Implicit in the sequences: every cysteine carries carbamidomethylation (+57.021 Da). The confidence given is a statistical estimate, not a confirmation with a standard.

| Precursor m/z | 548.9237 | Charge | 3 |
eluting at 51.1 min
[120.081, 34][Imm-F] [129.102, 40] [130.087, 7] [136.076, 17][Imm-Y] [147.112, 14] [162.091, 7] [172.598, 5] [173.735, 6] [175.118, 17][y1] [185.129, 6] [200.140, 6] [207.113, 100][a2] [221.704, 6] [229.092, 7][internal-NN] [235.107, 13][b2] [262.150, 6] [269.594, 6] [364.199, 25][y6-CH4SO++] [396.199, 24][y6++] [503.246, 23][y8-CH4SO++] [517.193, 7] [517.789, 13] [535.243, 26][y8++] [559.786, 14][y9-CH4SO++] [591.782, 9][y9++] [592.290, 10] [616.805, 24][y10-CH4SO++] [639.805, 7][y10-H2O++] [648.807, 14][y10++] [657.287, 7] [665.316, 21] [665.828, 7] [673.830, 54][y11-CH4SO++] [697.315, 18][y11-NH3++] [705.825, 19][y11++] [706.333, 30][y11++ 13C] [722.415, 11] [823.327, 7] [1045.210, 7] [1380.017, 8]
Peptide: SFNNIYDM(ox)AQNRR (confidence 99%)
Modifications: oxidation on M8
Matched intensity: 70%
Protein's organism: Bacillus atrophaeus
Precursor neutral mass: 1643.749 Da
Residues the ladder does not order: S1-F2, Y6-D7, M8-R12

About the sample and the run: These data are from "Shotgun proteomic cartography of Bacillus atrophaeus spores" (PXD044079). The sample analysed here came from Bacillus atrophaeus ATCC 9372. Sample conditions: strain: ATCC 9372; material: spores; extract: SDS-PAGE single band, trypsin digest. The digesting enzyme was trypsin. The mass spectrometer was Q Exactive HF.